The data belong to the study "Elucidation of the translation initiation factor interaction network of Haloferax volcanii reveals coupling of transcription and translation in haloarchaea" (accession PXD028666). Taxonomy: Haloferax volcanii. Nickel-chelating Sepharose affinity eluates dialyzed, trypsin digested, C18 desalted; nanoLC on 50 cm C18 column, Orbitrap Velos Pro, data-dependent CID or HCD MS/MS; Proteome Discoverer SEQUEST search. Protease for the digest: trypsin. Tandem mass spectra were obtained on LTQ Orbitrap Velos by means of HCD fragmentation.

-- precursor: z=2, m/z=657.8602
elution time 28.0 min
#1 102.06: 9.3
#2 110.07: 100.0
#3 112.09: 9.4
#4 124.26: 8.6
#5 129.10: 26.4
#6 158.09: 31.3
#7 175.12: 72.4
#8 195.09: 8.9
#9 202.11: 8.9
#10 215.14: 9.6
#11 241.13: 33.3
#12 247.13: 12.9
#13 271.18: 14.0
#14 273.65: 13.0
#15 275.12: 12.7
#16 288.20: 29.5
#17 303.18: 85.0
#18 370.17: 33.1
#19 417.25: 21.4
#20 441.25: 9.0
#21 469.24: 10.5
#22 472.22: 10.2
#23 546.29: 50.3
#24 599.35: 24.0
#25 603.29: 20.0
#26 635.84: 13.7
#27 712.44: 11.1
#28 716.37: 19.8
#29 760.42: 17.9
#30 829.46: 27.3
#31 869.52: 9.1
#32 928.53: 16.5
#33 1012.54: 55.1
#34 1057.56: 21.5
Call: TREVIINADAGR
Chance of being right: 99%
Alternatives: none found
Formula: C54H95N19O19
Observed mass: 1313.706 Da
Stretches of unproven order: T1-R2, N7-D9, A10-G11
Assignments:
#1 102.06: 9.3 = E immonium
#2 110.07: 100.0 = unknown
#3 112.09: 9.4 = R-NH3 immonium
#4 124.26: 8.6 = unknown
#5 129.10: 26.4 = unknown
#6 158.09: 31.3 = y1-NH3
#7 175.12: 72.4 = y1
#8 195.09: 8.9 = unknown
#9 202.11: 8.9 = unknown
#10 215.14: 9.6 = unknown
#11 241.13: 33.3 = b2-NH3
#12 247.13: 12.9 = unknown
#13 271.18: 14.0 = unknown
#14 273.65: 13.0 = unknown
#15 275.12: 12.7 = unknown
#16 288.20: 29.5 = unknown
#17 303.18: 85.0 = y3
#18 370.17: 33.1 = b3-NH3
#19 417.25: 21.4 = unknown
#20 441.25: 9.0 = unknown
#21 469.24: 10.5 = b4-NH3
#22 472.22: 10.2 = y5-NH3
#23 546.29: 50.3 = unknown
#24 599.35: 24.0 = b5
#25 603.29: 20.0 = y6
#26 635.84: 13.7 = unknown
#27 712.44: 11.1 = b6
#28 716.37: 19.8 = y7
#29 760.42: 17.9 = unknown
#30 829.46: 27.3 = y8
#31 869.52: 9.1 = unknown
#32 928.53: 16.5 = y9
#33 1012.54: 55.1 = b9
#34 1057.56: 21.5 = y10